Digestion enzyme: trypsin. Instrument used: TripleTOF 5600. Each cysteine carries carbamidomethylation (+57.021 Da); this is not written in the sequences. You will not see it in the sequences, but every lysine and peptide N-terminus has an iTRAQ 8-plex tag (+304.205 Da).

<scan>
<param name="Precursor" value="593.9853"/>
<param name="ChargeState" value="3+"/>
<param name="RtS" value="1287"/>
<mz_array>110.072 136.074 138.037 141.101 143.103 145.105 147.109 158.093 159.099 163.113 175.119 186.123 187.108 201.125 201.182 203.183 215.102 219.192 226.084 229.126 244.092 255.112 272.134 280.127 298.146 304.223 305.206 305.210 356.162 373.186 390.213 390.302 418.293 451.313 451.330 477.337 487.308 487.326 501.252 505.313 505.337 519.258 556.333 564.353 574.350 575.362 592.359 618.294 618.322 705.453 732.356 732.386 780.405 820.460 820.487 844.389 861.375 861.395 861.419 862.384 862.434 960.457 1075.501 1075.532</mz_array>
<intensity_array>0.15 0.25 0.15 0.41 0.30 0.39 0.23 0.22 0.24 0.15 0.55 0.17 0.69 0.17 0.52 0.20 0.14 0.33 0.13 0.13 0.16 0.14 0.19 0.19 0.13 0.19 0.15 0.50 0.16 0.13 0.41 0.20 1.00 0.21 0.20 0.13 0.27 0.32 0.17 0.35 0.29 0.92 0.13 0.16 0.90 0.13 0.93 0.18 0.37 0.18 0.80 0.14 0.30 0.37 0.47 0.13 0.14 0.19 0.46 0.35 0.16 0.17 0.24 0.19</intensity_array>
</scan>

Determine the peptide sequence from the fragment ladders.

Taking the precursor at m/z 593.9853 with its charge of 3+, we get a neutral mass of 1778.934 Da.

y series, C-terminal end first, starting from the mass of water plus a proton (19.018):
y1 175.119: +156.101 = R
y3 390.213: +215.094 = tentatively N + T, or Q + S, order unknown
y4 519.258: +129.045 = E
y5 618.322: +99.064 = V
y6 732.356: +114.034 = N
y7 861.395: +129.039 = E
y8 960.457: +99.062 = V
y9 1075.501: +115.044 = a mass that would fit D
From: last y ion; to: whole peptide (MH+); difference: 704.44 = a stretch that the mass alone does not identify

b series, N-terminal end first, starting from the mass of a proton (1.007):
b1 418.293: +417.286 = L/I with the terminal +304.21
b2 505.337: +87.044 = S
b3 592.359: +87.022 = S
b4 705.453: +113.094 = L/I

Combined: LSSL<gap 115.044>VENVE<gap 215.094>R. These steps give only the mass of each gap. L = Leu or Ile.

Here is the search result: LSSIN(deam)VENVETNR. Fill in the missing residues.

N(deam) weighs 115.027, for the gap of 115.044.
TN weighs 215.091, for the gap of 215.094.
Calculated mass 1778.932 Da; observed 1778.934 Da.

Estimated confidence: near certain, 99%
Peak labels:
158.09	y(1)-NH3
175.12	y(1)
187.11	N(deam)V-CO internal
201.13	SI internal
215.10	N(deam)V internal
226.08	EN-H2O internal
244.09	EN internal
272.13	y(2)-NH3
305.21	whole tag
373.19	y(3)-NH3
390.21	y(3)
390.30	a(1)
418.29	b(1)
477.34	a(2)
487.33	b(2)-H2O
501.25	y(4)-H2O
505.34	b(2)
519.26	y(4)
574.35	b(3)-H2O
592.36	b(3)
618.32	y(5)
705.45	b(4)
732.36	y(6)
820.46	b(5)
844.39	y(7)-NH3
861.40	y(7)
960.46	y(8)
1075.50	y(9)